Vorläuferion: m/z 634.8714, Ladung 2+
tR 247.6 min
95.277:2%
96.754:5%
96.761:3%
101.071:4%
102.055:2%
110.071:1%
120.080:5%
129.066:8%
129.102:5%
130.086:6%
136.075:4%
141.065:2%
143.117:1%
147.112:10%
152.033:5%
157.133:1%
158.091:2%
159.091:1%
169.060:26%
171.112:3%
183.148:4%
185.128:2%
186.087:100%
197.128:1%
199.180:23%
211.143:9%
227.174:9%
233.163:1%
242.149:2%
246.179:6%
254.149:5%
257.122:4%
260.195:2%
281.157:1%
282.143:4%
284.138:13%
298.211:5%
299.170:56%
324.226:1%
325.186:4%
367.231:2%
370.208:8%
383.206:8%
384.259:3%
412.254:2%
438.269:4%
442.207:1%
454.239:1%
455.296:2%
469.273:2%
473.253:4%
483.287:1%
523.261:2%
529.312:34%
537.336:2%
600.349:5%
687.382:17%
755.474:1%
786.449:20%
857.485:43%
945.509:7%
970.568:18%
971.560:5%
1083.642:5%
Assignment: GQLIAVSAPWVK
Certainty: secure
Elemental formula: C60H97N15O15
Mass error: -0.5 ppm
Cleavages seen: 9 of 11
Source protein: FAD dependent oxidoreductase domain-containing protein (TRIADDRAFT_64116, B3S2T6)
Protein positions: 229-240
Measured neutral mass: 1267.728 Da
Stretches of unproven order: G1-Q2, P9-W10
Annotation:
95.277:2% [?]
96.754:5% [?]
96.761:3% [?]
101.071:4% [Imm-Q]
102.055:2% [?]
110.071:1% [?]
120.080:5% [?]
129.066:8% [?]
129.102:5% [y(1)-H2O]
130.086:6% [y(1)-NH3]
136.075:4% [?]
141.065:2% [?]
143.117:1% [AV-CO internal]
147.112:10% [y(1)]
152.033:5% [?]
157.133:1% [IA-CO internal]
158.091:2% [a(2)]
159.091:1% [Imm-W]
169.060:26% [b(2)-NH3]
171.112:3% [AV internal]
183.148:4% [?]
185.128:2% [IA internal]
186.087:100% [b(2)]
197.128:1% [?]
199.180:23% [LI-CO internal]
211.143:9% [?]
227.174:9% [LI internal]
233.163:1% [?]
242.149:2% [QL internal]
246.179:6% [y(2)]
254.149:5% [?]
257.122:4% [?]
260.195:2% [?]
281.157:1% [b(3)-H2O]
282.143:4% [b(3)-NH3]
284.138:13% [PW internal]
298.211:5% [LIA internal]
299.170:56% [b(3)]
324.226:1% [?]
325.186:4% [?]
367.231:2% [?]
370.208:8% [?]
383.206:8% [PWV internal]
384.259:3% [a(4)]
412.254:2% [b(4)]
438.269:4% [?]
442.207:1% [SAPW internal]
454.239:1% [?]
455.296:2% [a(5)]
469.273:2% [?]
473.253:4% [?]
483.287:1% [b(5)]
523.261:2% [?]
529.312:34% [y(4)]
537.336:2% [?]
600.349:5% [y(5)]
687.382:17% [y(6)]
755.474:1% [?]
786.449:20% [y(7)]
857.485:43% [y(8)]
945.509:7% [?]
970.568:18% [y(9)]
971.560:5% [?]
1083.642:5% [?]

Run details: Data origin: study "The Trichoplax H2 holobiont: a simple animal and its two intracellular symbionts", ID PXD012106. Sample: Trichoplax sp. H2. Enzyme: trypsin. Acquisition details: instrument Q Exactive, fragmentation HCD.